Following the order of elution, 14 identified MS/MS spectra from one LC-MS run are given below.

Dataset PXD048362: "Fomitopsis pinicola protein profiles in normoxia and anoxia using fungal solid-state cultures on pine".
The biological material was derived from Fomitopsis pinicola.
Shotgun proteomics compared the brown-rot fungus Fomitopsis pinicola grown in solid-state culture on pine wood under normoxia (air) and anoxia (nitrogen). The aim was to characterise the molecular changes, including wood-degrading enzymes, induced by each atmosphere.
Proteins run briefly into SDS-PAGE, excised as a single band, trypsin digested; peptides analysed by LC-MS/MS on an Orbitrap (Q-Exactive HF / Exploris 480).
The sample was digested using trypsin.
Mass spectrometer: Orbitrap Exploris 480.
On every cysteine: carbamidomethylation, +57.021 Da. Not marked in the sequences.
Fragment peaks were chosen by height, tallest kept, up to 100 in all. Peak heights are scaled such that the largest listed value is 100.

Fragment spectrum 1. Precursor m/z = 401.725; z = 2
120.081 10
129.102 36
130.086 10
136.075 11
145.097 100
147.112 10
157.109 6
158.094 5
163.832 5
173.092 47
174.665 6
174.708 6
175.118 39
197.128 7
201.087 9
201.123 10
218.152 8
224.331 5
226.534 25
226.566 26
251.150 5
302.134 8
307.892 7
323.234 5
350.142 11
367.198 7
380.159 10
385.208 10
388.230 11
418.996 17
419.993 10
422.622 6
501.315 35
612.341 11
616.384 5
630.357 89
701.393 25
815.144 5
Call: TAELNVR
Chance of being right: 98%
Explained intensity: 58%
Peak identities: a2 (145.10) | y1-18 (157.11) | y1-17 (158.09) | b2 (173.09) | y1 (175.12) | int AE (201.09) | b3 (302.13) | y3 (388.23) | y4 (501.32) | y5-18 (612.34) | y5 (630.36) | y6 (701.39)

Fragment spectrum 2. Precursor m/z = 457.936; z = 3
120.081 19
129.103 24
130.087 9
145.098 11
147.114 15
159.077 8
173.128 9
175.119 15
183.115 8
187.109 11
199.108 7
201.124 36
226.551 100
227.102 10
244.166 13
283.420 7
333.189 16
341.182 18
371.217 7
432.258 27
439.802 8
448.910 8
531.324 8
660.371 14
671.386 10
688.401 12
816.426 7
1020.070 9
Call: KSILAAQEVVASR
Chance of being right: 90%
Explained intensity: 19%
Peak identities: y1 (175.12) | b2-17 (199.11) | y3 (333.19) | y4 (432.26) | y5 (531.32) | y6 (660.37)

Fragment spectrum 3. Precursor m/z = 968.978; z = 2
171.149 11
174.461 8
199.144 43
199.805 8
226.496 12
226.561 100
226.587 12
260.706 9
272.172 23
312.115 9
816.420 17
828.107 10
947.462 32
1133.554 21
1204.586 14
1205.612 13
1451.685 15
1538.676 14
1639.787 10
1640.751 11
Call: VVVTSSCASVMTVQSEPR
Chance of being right: 90%
Explained intensity: 48%
Peak identities: a2 (171.15) | b2 (199.14) | y2 (272.17) | y7 (816.42) | y8 (947.46) | y10 (1133.55) | y11 (1204.59) | y13 (1451.69) | y14 (1538.68)

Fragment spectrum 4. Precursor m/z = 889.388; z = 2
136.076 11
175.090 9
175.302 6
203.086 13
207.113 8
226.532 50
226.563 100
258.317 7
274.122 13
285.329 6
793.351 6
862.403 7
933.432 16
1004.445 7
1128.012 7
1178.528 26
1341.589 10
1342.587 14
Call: AMAYYSSAADDEITNR
Chance of being right: 90%
Explained intensity: 40%
Peak identities: Imm-Y (136.08) | a2 (175.09) | b2 (203.09) | b3 (274.12) | y7 (862.40) | y8 (933.43) | y9 (1004.45) | y11 (1178.53) | y12 (1341.59) | y12 M+1 (1342.59)

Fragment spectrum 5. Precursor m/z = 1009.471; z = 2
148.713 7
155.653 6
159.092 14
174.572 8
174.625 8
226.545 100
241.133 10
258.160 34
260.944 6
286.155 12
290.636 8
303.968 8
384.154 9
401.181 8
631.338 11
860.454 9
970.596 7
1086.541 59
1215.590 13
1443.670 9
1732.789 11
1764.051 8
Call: WVDSSDLEPETQTTNPAK
Chance of being right: 90%
Explained intensity: 47%
Peak identities: Imm-W (159.09) | a2 (258.16) | b2 (286.16) | b3 (401.18) | y6 (631.34) | y8 (860.45) | y10 (1086.54) | y11 (1215.59) | y16 (1732.79)

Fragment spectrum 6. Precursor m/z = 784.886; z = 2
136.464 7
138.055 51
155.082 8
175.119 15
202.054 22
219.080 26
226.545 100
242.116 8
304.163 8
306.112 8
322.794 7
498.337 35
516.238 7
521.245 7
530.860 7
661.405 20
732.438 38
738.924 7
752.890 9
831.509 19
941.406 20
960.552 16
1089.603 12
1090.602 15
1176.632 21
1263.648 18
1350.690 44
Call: AM(ox)SSSEEVAYPILR
Chance of being right: 99%
Explained intensity: 55%
Peak identities: b2-64 (155.08) | y1 (175.12) | b2 (219.08) | b3 (306.11) | y4 (498.34) | y5 (661.41) | y6 (732.44) | precursor-64^2+ (752.89) | y7 (831.51) | y8 (960.55) | y9 (1089.60) | y9 M+1 (1090.60) | y10 (1176.63) | y11 (1263.65) | y12 (1350.69)

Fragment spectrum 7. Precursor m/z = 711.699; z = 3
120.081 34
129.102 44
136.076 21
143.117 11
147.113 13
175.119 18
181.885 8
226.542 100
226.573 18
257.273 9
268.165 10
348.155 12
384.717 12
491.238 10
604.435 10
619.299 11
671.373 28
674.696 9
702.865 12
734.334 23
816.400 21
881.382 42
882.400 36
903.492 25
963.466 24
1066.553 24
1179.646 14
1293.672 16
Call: KTLDNVPIGNSLFDQAGSEK
Chance of being right: 90%
Explained intensity: 30%
Peak identities: Imm-F (120.08) | y1-18 (129.10) | y1 (147.11) | int PIG (268.17) | b7^2+ (384.72) | y5 (491.24) | y6 (619.30) | b6 (671.37) | y7 (734.33)

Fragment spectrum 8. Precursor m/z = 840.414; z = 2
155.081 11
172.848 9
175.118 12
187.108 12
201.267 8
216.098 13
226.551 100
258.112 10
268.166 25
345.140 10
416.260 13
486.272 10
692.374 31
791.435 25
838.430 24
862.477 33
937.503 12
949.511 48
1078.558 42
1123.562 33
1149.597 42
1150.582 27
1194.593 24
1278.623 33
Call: VSSQEAESAVFELQR
Chance of being right: 99%
Explained intensity: 52%
Peak identities: y1 (175.12) | b2 (187.11) | int SQ (216.10) | int SQE (345.14) | y3 (416.26) | y5 (692.37) | y6 (791.44) | y7 (862.48) | y8 (949.51) | y9 (1078.56) | y10 (1149.60) | y11 (1278.62)

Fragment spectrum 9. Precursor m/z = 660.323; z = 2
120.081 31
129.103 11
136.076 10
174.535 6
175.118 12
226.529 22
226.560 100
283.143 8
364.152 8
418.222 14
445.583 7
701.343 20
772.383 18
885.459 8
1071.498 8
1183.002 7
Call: FTDAIAPADWGR
Chance of being right: 99%
Explained intensity: 39%
Peak identities: Imm-F (120.08) | y1 (175.12) | b3 (364.15) | y3 (418.22) | y6 (701.34) | y7 (772.38) | y8 (885.46)

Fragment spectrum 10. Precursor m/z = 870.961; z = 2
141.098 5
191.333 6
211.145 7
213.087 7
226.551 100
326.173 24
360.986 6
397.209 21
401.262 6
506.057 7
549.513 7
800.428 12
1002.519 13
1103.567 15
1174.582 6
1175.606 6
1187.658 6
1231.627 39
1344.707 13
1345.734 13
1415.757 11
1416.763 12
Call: DPLALGATTTPSVVGEGR
Chance of being right: 90%
Explained intensity: 51%
Peak identities: int PL (211.15) | b2 (213.09) | b3 (326.17) | b4 (397.21) | y8 (800.43) | y10 (1002.52) | y11 (1103.57) | y13 (1231.63) | y14 (1344.71) | y15 (1415.76) | y15 M+1 (1416.76)

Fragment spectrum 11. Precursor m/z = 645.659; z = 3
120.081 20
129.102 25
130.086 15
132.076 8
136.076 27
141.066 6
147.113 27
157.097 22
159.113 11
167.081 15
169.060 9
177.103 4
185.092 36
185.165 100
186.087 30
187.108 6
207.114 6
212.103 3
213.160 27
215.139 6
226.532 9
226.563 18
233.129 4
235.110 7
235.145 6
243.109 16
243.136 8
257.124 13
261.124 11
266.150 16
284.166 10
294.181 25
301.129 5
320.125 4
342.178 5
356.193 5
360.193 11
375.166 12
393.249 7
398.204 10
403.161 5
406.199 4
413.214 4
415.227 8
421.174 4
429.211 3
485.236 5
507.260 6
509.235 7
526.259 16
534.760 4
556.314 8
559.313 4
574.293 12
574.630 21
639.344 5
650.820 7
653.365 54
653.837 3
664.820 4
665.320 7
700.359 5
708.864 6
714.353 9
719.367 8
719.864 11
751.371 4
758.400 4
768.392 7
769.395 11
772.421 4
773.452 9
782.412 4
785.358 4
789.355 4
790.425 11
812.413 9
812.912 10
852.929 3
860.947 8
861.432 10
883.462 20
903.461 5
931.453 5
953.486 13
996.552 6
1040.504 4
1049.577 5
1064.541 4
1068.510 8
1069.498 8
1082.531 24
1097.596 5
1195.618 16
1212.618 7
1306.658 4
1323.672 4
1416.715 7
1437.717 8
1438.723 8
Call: ANAYVGFDTITQQIEHK
Chance of being right: 99%
Explained intensity: 22%
Peak identities: Imm-F (120.08) | y1-18 (129.10) | y1-17 (130.09) | Imm-Y (136.08) | y1 (147.11) | b2-17 (169.06) | b2 (186.09) | y3^2+ (207.11) | b3 (257.12) | int GFD (320.13) | b4-17 (403.16) | y3 (413.21) | int GFDT (421.17) | y12^2+ (708.86) | y13^2+ (758.40) | y6 (782.41) | y7 (883.46) | y8 (996.55) | y9 (1097.60) | y10 (1212.62) | y12 (1416.72)
Further peaks fit a co-eluting peptide: VIPSVNQIEYHPYVFK (3+, m/z 645.01): b2 (213.16) | y2 (294.18) | y3 (393.25) | y4 (556.31) | y5 (653.37) | y6 (790.43) | y7 (953.49) | y8 (1082.53) | y9 (1195.62) | y10 (1323.67) | y11 (1437.72)

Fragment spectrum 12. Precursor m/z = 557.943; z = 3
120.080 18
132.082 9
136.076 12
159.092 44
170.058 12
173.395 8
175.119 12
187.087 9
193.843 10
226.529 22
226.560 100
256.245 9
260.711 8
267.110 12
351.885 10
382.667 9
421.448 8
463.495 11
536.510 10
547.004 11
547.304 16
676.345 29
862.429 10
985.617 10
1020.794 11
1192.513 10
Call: EHTISELWELCVR
Chance of being right: 90%
Explained intensity: 29%
Peak identities: Imm-W (159.09) | y1 (175.12) | b2 (267.11) | y4 (547.30) | y5 (676.35) | y6 (862.43)

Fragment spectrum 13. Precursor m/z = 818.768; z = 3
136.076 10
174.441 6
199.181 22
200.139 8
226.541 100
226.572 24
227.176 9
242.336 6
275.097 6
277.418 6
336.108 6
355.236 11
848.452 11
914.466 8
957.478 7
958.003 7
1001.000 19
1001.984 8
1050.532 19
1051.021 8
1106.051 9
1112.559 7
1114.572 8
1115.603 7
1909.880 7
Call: LIQVSSMAGYRPPPALAYYAASK
Chance of being right: 90%
Explained intensity: 37%
Peak identities: Imm-Y (136.08) | a2 (199.18) | b2 (227.18) | b3 (355.24) | y16^2+ (848.45) | y18^2+ (957.48) | y19^2+ (1001.00) | b10 (1050.53) | y21-17^2+ (1106.05) | y21^2+ (1114.57)

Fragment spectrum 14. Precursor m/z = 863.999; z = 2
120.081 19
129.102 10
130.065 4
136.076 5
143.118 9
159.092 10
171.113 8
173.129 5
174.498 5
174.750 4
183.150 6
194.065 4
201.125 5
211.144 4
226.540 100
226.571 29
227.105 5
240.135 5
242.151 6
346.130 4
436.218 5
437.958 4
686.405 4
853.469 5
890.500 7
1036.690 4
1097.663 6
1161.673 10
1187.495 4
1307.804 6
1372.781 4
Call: GIANPIGTILSAAM(ox)LLR
Chance of being right: 90%
Explained intensity: 16%
Peak identities: a2 (143.12) | b2 (171.11) | b3 (242.15) | b5-17 (436.22) | y13^2+ (686.41) | y11 (1161.67) | y13-64 (1307.80)